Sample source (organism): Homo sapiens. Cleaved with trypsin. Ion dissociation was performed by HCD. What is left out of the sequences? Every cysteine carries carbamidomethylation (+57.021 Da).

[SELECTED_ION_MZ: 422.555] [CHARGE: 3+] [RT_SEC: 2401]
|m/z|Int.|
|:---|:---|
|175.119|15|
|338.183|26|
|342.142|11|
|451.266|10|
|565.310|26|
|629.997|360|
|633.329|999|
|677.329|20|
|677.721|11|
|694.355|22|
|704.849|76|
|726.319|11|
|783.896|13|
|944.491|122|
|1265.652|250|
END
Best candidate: GSNTLVENLYR 90%
Modifications: none
Formula: C54H88N16O19
Bond coverage: 5 of 10
Species: Homo sapiens
Matched peaks:
175.119  y1
338.183  y2
342.142  b4-H2O
451.266  y3
565.310  y4
633.329  precursor^2
677.329  y5-NH3
694.355  y5
1265.652  precursor